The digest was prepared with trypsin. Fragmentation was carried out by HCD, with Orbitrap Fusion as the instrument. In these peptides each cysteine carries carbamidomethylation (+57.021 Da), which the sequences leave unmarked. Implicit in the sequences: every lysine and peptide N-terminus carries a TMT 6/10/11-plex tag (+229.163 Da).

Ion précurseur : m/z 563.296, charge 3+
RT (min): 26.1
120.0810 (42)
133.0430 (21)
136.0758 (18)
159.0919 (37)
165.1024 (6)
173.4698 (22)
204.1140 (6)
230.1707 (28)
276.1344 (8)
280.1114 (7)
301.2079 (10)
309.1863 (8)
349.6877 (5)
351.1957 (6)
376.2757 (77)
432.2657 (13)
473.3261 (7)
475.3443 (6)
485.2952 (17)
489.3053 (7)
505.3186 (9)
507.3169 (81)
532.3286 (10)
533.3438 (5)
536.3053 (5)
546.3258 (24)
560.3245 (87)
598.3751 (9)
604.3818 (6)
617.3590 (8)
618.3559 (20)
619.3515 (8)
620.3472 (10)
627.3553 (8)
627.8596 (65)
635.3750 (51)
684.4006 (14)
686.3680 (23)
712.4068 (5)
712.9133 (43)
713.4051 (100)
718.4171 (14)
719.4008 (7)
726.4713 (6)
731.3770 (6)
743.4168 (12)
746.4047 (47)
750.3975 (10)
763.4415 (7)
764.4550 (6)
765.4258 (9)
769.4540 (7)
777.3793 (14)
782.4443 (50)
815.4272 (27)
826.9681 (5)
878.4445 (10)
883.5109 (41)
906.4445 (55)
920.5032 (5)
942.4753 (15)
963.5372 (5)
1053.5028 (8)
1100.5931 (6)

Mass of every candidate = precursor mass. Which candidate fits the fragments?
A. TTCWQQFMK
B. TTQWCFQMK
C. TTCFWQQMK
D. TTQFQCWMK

B, which is TTQWCFQMK.

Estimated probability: 0.99
Annotated peaks: 120.0810 Imm-F, 133.0430 Imm-C(cam), 159.0919 Imm-W, 230.1707 cleaved tag, 276.1344 int. FQ, 376.2757 y1, 432.2657 b2, 489.3053 y2-H2O, 507.3169 y2, 532.3286 a3, 560.3245 b3, 635.3750 y3, 746.4047 b4, 782.4443 y4, 942.4753 y5, 1053.5028 b6